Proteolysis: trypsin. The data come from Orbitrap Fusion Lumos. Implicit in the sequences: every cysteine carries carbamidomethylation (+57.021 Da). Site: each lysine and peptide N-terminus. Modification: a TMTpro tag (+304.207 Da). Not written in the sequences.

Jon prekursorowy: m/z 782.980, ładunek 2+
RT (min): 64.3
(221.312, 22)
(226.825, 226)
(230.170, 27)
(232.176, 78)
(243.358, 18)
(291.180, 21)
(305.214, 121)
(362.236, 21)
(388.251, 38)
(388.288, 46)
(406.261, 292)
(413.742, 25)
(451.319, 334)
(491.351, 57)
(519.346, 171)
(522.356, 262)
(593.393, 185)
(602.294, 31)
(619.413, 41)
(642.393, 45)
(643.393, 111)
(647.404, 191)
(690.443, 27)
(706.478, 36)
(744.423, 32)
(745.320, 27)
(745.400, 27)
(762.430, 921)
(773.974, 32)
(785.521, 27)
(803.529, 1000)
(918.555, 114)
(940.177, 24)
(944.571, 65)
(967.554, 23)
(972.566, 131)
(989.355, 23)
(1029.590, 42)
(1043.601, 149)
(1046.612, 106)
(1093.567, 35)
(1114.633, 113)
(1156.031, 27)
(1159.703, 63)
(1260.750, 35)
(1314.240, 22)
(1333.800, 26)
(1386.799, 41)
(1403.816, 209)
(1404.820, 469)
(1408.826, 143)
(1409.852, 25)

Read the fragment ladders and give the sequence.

Precursor neutral mass is 1563.945 Da (m/z 782.980, charge state 2+).

We read the y series from the C-terminus, starting from water plus a proton (19.018):
y1 451.319: +432.301 = K(+304.21)
y2 522.356: +71.037 = A
y3 593.393: +71.037 = A
y4 706.478: +113.085 = L/I
y5 803.529: +97.051 = P
y6 918.555: +115.026 = D
y7 1046.612: +128.057 = Q
y8 1159.703: +113.091 = L/I
MH+ minus the last y ion: 405.25 = T with the terminal +304.21

b series | from N-terminus | start H+ (1.007):
b1 406.261: +405.254 = T with the terminal +304.21
b2 519.346: +113.085 = L/I
b3 647.404: +128.058 = Q
b4 762.430: +115.026 = D
b6 972.566: +210.136 = maybe L/I + P; order not shown
b7 1043.601: +71.035 = A
b8 1114.633: +71.032 = A
MH+ minus water minus the last b ion: 432.31 = K(+304.21)

The peptide in the match is TIQDPLAAK, at 1563.948 Da by calculation. Note that the steps do not separate L from I.

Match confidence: 99%
Annotation:
305.21: cleaved tag
406.26: b1
451.32: y1
491.35: a2
519.35: b2
522.36: y2
593.39: y3
619.41: a3
647.40: b3
706.48: y4
744.42: b4-H2O
745.40: b4-NH3
762.43: b4
773.97: prec-H2O^2
803.53: y5
918.56: y6
944.57: a6
972.57: b6
1029.59: y7-NH3
1043.60: b7
1046.61: y7
1114.63: b8
1159.70: y8